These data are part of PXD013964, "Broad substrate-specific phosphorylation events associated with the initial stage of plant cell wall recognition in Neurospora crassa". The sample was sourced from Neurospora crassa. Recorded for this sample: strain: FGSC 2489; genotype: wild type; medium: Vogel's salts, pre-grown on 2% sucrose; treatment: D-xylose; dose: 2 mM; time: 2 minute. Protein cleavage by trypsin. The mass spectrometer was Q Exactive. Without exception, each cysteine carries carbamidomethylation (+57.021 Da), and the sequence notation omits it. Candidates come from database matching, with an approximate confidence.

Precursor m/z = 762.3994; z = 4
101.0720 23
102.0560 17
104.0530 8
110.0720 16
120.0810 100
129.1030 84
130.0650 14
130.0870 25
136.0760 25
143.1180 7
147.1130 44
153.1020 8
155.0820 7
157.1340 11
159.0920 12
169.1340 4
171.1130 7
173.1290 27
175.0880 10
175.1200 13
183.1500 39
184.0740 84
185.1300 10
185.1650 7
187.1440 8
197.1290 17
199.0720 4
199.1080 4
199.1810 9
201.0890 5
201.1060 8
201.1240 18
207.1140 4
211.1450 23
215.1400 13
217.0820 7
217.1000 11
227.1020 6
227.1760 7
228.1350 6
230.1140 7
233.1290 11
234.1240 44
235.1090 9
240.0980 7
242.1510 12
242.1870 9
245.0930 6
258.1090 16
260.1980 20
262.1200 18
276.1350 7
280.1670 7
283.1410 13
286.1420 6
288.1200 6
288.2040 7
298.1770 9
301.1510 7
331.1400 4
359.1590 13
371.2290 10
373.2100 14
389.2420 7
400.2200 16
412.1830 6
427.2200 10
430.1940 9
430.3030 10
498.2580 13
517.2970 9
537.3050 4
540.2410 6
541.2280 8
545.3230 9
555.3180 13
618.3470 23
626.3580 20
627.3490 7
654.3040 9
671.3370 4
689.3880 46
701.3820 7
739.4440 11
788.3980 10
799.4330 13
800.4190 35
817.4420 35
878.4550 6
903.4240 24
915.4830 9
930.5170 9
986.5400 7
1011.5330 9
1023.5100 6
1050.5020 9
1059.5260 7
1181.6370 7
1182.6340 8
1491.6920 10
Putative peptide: KLDMNSVDFQEAIKPISEAIQATQEIK
Confidence: secure
Modified residues: none
Elemental formula: C133H220N34O45S
Calculated mass: 3045.5693 Da
Precursor error: -0.2 ppm
Matched intensity: 48%
Bonds covered: 16 of 26
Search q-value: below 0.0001
Source protein: Adenylyl cyclase-associated protein (NCU08008, Q7SAN3)
Residues: 121-147
Organism: Neurospora crassa
Order not fixed by the main ion series: K1-L2, D3-V7, Q10-E11, A12-I13, K14-I16, S17-E18
Peak labels:
mz,ion
101.0720,immonium Q
102.0560,immonium E
104.0530,immonium M
120.0810,immonium F
129.1030,y1-H2O
130.0870,y1-NH3
147.1130,y1
242.1870,b2
260.1980,y2
280.1670,internal PIS-H2O
283.1410,internal NSV-H2O
288.1200,internal SEA
298.1770,internal PIS
301.1510,internal NSV
359.1590,internal TQE
371.2290,y3-H2O
389.2420,y3
400.2200,y7-H2O(2+)
427.2200,internal PISE
430.1940,internal ATQE
498.2580,internal PISEA
517.2970,y4
618.3470,y5
654.3040,b11(2+)
689.3880,y6
788.3980,b7
799.4330,y7-H2O
800.4190,y7-NH3
817.4420,y7
903.4240,b8
915.4830,b16(2+)
930.5170,y8
1023.5100,b18(2+)
1050.5020,b9
1491.6920,b13